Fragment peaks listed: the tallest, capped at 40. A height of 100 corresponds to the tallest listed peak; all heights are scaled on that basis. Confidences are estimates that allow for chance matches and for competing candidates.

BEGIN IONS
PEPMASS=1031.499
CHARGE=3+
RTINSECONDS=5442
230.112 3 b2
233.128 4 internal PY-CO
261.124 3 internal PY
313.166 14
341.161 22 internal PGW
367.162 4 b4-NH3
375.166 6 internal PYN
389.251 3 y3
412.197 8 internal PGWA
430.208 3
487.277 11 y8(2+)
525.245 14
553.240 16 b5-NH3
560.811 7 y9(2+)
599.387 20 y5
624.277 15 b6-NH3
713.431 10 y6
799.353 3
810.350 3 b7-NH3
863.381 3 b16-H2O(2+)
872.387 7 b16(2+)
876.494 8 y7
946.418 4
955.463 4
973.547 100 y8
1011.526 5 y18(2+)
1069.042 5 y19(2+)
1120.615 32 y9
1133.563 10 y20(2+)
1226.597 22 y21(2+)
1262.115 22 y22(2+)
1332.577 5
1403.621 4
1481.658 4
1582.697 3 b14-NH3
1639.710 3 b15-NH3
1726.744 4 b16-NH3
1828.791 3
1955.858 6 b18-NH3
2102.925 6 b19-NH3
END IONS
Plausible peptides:
  QTPGWAWEDRPSSTGSTQFPYNPLTIR [confident]
Mods: none
Elemental formula: C139H202N38O43
Cleavages seen: 13 of 26
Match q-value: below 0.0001
Source protein: Nuclear receptor corepressor 1 (Ncor1, Q60974)
Protein positions: 2378-2404
Taxon: Mus musculus

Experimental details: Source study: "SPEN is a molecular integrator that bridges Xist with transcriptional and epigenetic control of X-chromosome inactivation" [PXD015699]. Sample: Mus musculus. The sample: material: nuclear extract; extract: GFP-trap immunoprecipitate. Protease: trypsin. Note that the data were acquired on Q Exactive HF-X with HCD fragmentation.